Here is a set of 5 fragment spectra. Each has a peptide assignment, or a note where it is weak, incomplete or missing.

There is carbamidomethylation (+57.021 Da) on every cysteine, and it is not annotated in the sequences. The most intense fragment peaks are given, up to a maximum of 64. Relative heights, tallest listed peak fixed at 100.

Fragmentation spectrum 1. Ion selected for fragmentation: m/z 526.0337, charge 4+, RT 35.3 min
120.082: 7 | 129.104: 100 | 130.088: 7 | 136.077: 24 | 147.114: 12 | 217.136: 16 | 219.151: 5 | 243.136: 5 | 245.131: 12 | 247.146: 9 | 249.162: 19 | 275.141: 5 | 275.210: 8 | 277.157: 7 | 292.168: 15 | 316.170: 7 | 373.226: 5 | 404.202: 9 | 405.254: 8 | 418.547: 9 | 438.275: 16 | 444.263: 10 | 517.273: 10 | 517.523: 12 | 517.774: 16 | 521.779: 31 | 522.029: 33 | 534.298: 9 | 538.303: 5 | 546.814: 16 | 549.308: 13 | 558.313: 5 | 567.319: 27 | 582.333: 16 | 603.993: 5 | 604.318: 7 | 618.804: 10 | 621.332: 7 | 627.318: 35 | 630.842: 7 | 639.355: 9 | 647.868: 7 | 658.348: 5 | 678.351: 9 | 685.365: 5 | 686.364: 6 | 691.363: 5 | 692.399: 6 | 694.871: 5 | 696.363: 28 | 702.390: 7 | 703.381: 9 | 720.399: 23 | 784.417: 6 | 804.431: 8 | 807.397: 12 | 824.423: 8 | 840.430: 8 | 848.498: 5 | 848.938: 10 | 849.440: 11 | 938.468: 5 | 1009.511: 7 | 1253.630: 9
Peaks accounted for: y1 = 147.114, y2 = 275.210, y3 = 438.275, y4 = 567.319, y5 = 696.363, y6 = 824.423, y7 = 938.468, y8 = 1009.511, y10 = 1253.630, y10++ = 627.318, y10+++ = 418.547, y11++ = 691.363, y13++ = 784.417, y14++ = 848.938, y15+++ = 603.993, y16+++ = 658.348, b2 = 292.168, b3 = 405.254, b4 = 534.298, b5 = 621.332, b6 = 720.399, b7 = 848.498, b9++ = 546.814, b10++ = 582.333, b11++ = 639.355, b12++ = 703.381, y1-H2O = 129.104, y1-NH3 = 130.088, y4-H2O = 549.308, y5-H2O = 678.351, y6-NH3 = 807.397, y6-NH3++ = 404.202, y10-NH3++ = 618.804, y14-NH3++ = 840.430, b2-NH3 = 275.141, b4-NH3 = 517.273, b6-H2O = 702.390, b9-NH3++ = 538.303, b11-NH3++ = 630.842, b12-NH3++ = 694.871, prec-NH3++++ = 521.779, PF-CO internal = 217.136, LE internal = 243.136, PF internal = 245.131, YL-CO internal = 249.162, YL internal = 277.157, PFA internal = 316.170, KPF internal = 373.226, KPFA internal = 444.263, immonium F = 120.082, immonium Y = 136.077, prec-NH3++++ 13C = 522.029, y14++ 13C = 849.440
Rank 1: KYLESVKPFANQEEYKK
Posterior probability: 99%
Mods: none; Calculated monoisotopic mass: 2100.0892 Da; Precursor mass error: +7.9 ppm

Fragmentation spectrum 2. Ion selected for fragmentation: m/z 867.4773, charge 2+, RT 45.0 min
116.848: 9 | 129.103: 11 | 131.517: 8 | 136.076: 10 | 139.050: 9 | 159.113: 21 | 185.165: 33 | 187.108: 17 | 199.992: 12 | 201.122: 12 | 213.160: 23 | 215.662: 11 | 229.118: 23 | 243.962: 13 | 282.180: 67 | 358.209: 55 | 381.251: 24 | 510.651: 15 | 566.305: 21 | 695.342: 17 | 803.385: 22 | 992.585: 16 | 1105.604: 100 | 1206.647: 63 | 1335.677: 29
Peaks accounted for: y3 = 358.209, y5 = 566.305, y6 = 695.342, y10 = 1105.604, y11 = 1206.647, y12 = 1335.677, b2 = 213.160, y1-H2O = 129.103, b3-H2O = 282.180, b4-H2O = 381.251, a2 = 185.165, SV-CO internal = 159.113, SV internal = 187.108, LS internal = 201.122, VE internal = 229.118
Rank 1: VLSVETPLSIQ(+0.98)AHPNK
Posterior probability: 90%
Mods: deamidation on Q11; Calculated monoisotopic mass: 1732.9360 Da; Precursor mass error: +2.4 ppm

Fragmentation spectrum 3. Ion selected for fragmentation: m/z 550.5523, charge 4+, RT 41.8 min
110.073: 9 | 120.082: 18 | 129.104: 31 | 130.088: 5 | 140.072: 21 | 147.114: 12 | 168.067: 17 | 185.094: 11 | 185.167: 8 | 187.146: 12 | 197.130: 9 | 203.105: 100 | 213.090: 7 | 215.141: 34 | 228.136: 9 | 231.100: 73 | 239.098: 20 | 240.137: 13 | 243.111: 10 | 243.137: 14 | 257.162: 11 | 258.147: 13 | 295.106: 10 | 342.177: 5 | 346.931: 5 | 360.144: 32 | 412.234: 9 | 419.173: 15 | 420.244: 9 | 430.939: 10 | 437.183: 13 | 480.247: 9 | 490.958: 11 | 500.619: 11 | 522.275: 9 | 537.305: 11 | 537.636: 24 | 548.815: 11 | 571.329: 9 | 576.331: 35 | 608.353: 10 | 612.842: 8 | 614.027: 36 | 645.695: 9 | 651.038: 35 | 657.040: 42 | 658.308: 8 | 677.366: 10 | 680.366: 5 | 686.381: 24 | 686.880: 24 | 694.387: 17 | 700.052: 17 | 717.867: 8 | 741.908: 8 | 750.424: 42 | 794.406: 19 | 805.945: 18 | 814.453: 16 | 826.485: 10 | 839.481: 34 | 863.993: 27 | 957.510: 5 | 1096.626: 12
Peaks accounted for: y1 = 147.114, y3 = 412.234, y7 = 839.481, y7++ = 420.244, y10 = 1096.626, y10++ = 548.815, y11++ = 612.842, y12++ = 686.381, y13++ = 750.424, y13+++ = 500.619, y14++ = 814.453, y15++ = 863.993, y15+++ = 576.331, y16+++ = 614.027, y17+++ = 657.040, y18+++ = 700.052, b2 = 231.100, b3 = 360.144, y1-H2O = 129.104, y1-NH3 = 130.088, y2-H2O = 257.162, y2-NH3 = 258.147, y13-NH3++ = 741.908, y14-NH3++ = 805.945, b2-H2O = 213.090, b8-H2O = 957.510, a2 = 203.105, EI-CO internal = 215.141, VQ internal = 228.136, EI internal = 243.137, immonium H = 110.073, immonium F = 120.082, y12++ 13C = 686.880
Rank 1: TEEIVQKFQSGIGEKLHQK
Posterior probability: 99%
Mods: none; Calculated monoisotopic mass: 2198.1695 Da; Precursor mass error: +4.8 ppm

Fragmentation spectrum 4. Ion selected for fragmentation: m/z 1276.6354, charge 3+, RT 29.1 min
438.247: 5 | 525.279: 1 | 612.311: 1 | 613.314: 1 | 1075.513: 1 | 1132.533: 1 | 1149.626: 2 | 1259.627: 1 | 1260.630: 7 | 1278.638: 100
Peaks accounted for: y4 = 438.247, y5 = 525.279, y6 = 612.311, y11-NH3 = 1259.627, b10-H2O = 1278.638
Rank 1: (+42.01)-EDLIWELLNQAQEHFGKDKSKEFQLFSSPHGK
Posterior probability: 60%

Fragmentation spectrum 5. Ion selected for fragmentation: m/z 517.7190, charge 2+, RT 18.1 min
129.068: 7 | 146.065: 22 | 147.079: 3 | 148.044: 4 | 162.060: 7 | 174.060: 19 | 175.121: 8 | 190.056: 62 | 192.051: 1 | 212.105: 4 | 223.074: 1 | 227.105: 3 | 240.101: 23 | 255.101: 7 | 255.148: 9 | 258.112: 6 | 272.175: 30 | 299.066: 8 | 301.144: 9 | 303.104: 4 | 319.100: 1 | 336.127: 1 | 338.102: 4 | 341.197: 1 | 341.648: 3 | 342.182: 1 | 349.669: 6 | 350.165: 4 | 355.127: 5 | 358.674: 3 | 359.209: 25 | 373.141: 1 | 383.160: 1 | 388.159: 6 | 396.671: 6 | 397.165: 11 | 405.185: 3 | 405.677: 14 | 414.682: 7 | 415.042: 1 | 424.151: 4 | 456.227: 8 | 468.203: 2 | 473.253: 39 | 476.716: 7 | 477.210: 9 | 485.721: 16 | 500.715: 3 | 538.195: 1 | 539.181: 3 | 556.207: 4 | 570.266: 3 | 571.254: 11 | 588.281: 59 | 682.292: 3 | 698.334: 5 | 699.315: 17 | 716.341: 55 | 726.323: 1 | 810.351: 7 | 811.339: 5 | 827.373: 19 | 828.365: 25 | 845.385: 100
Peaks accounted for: y1 = 175.121, y2 = 272.175, y3 = 359.209, y4 = 473.253, y5 = 588.281, y6 = 716.341, y6++ = 358.674, y7 = 845.385, b1 = 190.056, b2 = 319.100, y2-NH3 = 255.148, y3-H2O = 341.197, y3-NH3 = 342.182, y4-NH3 = 456.227, y5-H2O = 570.266, y5-NH3 = 571.254, y6-H2O = 698.334, y6-NH3 = 699.315, y6-H2O++ = 349.669, y6-NH3++ = 350.165, y7-H2O = 827.373, y7-NH3 = 828.365, y7-NH3++ = 414.682, b2-CH4SO = 255.101, b3-CH4SO = 383.160, a1 = 162.060, prec-CH4SO++ = 485.721, EQ-H2O internal = 240.101, EQ internal = 258.112, EQD-H2O internal = 355.127, EQD internal = 373.141
Rank 1: (+42.01)-M(+15.99)EQDNSPR
Posterior probability: 99%
Mods: acetylation on the N-terminus and oxidation on M1; Calculated monoisotopic mass: 1033.4135 Da; Precursor mass error: +9.6 ppm

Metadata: Sample source (organism): Homo sapiens. The proteins had been digested by trypsin. Fragment ions were generated by HCD.